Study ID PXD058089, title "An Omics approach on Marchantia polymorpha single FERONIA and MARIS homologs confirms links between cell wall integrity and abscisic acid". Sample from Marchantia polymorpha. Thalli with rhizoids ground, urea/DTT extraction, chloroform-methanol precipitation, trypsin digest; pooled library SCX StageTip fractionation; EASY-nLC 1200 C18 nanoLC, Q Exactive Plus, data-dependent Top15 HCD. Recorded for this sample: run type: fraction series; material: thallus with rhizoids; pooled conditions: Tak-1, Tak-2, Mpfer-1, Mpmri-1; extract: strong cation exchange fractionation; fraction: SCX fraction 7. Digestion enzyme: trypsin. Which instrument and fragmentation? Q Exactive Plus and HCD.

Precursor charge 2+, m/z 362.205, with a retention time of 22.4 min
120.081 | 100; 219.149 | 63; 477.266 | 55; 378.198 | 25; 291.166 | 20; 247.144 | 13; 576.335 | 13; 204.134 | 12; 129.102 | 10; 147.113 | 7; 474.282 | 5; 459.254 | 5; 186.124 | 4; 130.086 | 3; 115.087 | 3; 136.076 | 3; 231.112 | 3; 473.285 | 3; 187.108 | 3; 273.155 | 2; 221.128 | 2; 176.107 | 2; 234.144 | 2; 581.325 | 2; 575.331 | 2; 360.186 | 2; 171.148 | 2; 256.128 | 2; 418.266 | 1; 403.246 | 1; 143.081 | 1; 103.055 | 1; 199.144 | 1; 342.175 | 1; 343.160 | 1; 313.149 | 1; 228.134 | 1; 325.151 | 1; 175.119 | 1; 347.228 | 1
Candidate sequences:
- FVVSSGK (high)
Mods: none | Molecular formula: C33H54N8O10 | Monoisotopic mass: 722.3963 Da | Backbone bonds with an ion: 6 of 6 | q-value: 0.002 | Observed mass: 722.395 Da
Ion assignments: {"F immonium": 120.081, "a2": 219.149, "y5": 477.266, "y4": 378.198, "y3": 291.166, "b2": 247.144, "y6": 576.335, "y2": 204.134, "y1-H2O": 129.102, "y1": 147.113, "y5-H2O": 459.254, "y2-H2O": 186.124, "y1-NH3": 130.086, "y2-NH3": 187.108, "y3-H2O": 273.155, "y4-H2O": 360.186, "int(VV-CO)": 171.148, "int(VV)": 199.144}